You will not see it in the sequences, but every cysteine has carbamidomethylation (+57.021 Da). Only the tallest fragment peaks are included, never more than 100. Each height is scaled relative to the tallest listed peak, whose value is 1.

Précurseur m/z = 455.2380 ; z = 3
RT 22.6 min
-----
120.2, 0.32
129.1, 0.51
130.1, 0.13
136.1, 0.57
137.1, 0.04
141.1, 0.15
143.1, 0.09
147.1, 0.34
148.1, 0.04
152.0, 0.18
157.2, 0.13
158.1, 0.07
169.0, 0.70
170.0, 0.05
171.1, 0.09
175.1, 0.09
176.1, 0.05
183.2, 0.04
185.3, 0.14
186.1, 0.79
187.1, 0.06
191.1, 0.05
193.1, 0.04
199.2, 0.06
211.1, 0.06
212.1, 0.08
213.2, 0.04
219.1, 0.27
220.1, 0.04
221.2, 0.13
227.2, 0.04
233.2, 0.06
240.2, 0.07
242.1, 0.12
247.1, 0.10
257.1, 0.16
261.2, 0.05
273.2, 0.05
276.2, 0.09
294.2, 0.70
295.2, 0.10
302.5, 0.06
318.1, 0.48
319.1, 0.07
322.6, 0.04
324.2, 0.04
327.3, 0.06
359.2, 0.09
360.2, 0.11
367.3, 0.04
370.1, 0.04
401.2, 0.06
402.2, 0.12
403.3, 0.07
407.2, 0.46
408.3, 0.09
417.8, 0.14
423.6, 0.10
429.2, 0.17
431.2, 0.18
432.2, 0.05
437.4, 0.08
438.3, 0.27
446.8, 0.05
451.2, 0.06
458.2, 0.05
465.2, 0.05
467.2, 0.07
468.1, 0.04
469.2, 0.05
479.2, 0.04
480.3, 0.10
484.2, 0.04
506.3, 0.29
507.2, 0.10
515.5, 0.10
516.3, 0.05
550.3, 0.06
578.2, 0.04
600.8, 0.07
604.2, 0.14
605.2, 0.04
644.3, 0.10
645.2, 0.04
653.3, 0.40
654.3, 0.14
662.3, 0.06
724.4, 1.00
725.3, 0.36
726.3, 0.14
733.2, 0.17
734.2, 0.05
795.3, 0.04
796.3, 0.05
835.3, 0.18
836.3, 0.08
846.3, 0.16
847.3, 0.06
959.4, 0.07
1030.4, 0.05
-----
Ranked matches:
#1 YGLALLEHYER, secure, 99%
Modifications: none | Formula: C63H94N16O18 | Precursor mass error: -0.8 ppm | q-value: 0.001 | Protein match: Nucleolar pre-ribosomal-associated protein 1 (Dmel\CG12499, Q9VD07) | Species: Drosophila melanogaster | Stretches of unproven order: Y9-E10
Identified fragments: 175.1 is y1; 467.2 is y3; 604.2 is y4; 733.2 is y5; 367.3 is y5^2+; 846.3 is y6; 423.6 is y6^2+; 959.4 is y7; 480.3 is y7^2+; 1030.4 is y8; 515.5 is y8^2+; 600.8 is y10^2+; 221.2 is b2; 136.1 is imm. Y; 605.2 is y4 isotope; 734.2 is y5 isotope; 847.3 is y6 isotope

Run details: Species in the dataset: Drosophila melanogaster and Homo sapiens. Protease: trypsin. Instrument: Orbitrap Fusion. Fragment masses are of low resolution, good to about 0.5 m/z.